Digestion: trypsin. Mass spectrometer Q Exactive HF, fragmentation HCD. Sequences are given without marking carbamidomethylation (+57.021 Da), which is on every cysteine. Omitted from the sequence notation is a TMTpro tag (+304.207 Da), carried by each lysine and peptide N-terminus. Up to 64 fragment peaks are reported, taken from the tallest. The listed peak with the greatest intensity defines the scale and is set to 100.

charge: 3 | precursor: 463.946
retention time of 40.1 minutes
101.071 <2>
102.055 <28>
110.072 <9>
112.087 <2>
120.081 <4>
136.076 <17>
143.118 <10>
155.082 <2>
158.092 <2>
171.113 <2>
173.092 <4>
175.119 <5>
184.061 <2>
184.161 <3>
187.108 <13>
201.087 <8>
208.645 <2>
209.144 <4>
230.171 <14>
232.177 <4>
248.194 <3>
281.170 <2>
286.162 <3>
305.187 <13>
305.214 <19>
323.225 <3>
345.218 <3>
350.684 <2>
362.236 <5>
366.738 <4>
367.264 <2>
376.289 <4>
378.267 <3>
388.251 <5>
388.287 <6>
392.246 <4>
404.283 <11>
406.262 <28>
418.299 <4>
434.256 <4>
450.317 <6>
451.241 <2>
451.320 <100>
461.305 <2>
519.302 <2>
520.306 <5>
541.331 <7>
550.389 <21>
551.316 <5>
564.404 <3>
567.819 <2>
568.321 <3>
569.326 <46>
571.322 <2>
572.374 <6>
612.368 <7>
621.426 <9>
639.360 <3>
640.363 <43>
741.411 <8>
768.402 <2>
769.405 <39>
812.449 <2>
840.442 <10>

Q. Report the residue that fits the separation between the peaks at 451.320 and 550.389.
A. Here the gap is 99.069, a match for valine (V) with its residue mass of 99.068.

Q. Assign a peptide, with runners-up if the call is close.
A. TYAEAVK (99%)

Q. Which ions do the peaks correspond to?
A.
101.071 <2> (unassigned)
102.055 <28> (immonium E)
110.072 <9> (unassigned)
112.087 <2> (unassigned)
120.081 <4> (unassigned)
136.076 <17> (immonium Y)
143.118 <10> (int. AV-CO)
155.082 <2> (unassigned)
158.092 <2> (unassigned)
171.113 <2> (int. AV)
173.092 <4> (int. AE-CO)
175.119 <5> (unassigned)
184.061 <2> (unassigned)
184.161 <3> (unassigned)
187.108 <13> (unassigned)
201.087 <8> (int. AE)
208.645 <2> (unassigned)
209.144 <4> (unassigned)
230.171 <14> (unassigned)
232.177 <4> (unassigned)
248.194 <3> (unassigned)
281.170 <2> (unassigned)
286.162 <3> (unassigned)
305.187 <13> (unassigned)
305.214 <19> (tag ion)
323.225 <3> (unassigned)
345.218 <3> (unassigned)
350.684 <2> (unassigned)
362.236 <5> (unassigned)
366.738 <4> (unassigned)
367.264 <2> (unassigned)
376.289 <4> (unassigned)
378.267 <3> (a1)
388.251 <5> (unassigned)
388.287 <6> (unassigned)
392.246 <4> (unassigned)
404.283 <11> (unassigned)
406.262 <28> (b1)
418.299 <4> (unassigned)
434.256 <4> (unassigned)
450.317 <6> (unassigned)
451.241 <2> (unassigned)
451.320 <100> (y1)
461.305 <2> (unassigned)
519.302 <2> (unassigned)
520.306 <5> (unassigned)
541.331 <7> (a2)
550.389 <21> (y2)
551.316 <5> (b2-H2O)
564.404 <3> (unassigned)
567.819 <2> (unassigned)
568.321 <3> (unassigned)
569.326 <46> (b2)
571.322 <2> (unassigned)
572.374 <6> (unassigned)
612.368 <7> (a3)
621.426 <9> (y3)
639.360 <3> (unassigned)
640.363 <43> (b3)
741.411 <8> (a4)
768.402 <2> (unassigned)
769.405 <39> (b4)
812.449 <2> (a5)
840.442 <10> (b5)

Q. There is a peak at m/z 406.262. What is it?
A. The m/z 406.262 peak is b1, meaning the first residue (T), charge 1+.